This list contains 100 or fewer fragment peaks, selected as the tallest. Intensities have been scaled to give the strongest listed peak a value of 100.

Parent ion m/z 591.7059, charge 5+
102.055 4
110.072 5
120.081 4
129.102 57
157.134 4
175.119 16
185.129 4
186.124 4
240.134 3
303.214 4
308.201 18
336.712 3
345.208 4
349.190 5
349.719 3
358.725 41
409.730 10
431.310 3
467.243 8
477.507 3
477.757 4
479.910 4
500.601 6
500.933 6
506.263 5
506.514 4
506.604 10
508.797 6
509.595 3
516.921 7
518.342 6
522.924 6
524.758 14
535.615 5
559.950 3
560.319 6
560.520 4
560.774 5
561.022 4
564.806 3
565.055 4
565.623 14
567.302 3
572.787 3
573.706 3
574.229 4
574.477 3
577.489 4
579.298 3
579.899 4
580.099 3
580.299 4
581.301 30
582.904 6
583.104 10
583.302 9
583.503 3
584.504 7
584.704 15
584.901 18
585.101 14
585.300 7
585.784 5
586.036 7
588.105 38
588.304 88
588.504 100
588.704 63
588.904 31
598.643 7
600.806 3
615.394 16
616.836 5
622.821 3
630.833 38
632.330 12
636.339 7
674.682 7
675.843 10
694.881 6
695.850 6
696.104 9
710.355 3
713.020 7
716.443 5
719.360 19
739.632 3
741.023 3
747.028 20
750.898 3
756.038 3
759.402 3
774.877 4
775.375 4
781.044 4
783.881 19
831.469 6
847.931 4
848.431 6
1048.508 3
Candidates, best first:
- KRKEFEDDLVKESSSC(cam)GKDTPSKKR, 99%
PTMs: carbamidomethylation on C16; Explained intensity: 70%; Cleavages seen: 18 of 24; Protein's organism: Homo sapiens
Identified fragments: 175.119 y1 | 303.214 y2 | 431.310 y3 | 518.342 y4 | 615.394 y5 | 308.201 y5^2 | 716.443 y6 | 358.725 y6^2 | 831.469 y7 | 508.797 y9^2 | 632.330 y11^2 | 675.843 y12^2 | 719.360 y13^2 | 479.910 y13^3 | 783.881 y14^2 | 522.924 y14^3 | 847.931 y15^2 | 565.623 y15^3 | 598.643 y16^3 | 636.339 y17^3 | 674.682 y18^3 | 713.020 y19^3 | 756.038 y20^3 | 345.208 b5^2 | 409.730 b6^2 | 467.243 b7^2 | 1048.508 b8 | 524.758 b8^2 | 581.301 b9^2 | 630.833 b10^2 | 694.881 b11^2 | 759.402 b12^2 | 506.604 b12^3 | 535.615 b13^3 | 747.028 b19^3 | 349.719 y6-H2O^2 | 580.299 y10-NH3^2 | 710.355 y13-H2O^2 | 774.877 y14-H2O^2 | 775.375 y14-NH3^2 | 572.787 b9-NH3^2 | 588.105 precursor-H2O^5 | 588.304 precursor-NH3^5 | 186.124 int(GK) | 102.055 imm E | 120.081 imm F | 588.504 precursor-NH3^5 isotope | 588.704 precursor-NH3^5 2nd isotope | 588.904 precursor-NH3^5 3rd isotope | 848.431 y15^2 isotope

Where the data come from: The sample comes from Homo sapiens. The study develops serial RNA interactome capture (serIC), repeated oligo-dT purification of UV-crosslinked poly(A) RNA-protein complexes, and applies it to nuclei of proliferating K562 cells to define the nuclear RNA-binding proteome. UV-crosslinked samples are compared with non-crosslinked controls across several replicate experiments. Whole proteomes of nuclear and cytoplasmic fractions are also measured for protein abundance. Peptides were produced with trypsin as the protease. For these spectra the fragmentation method was HCD.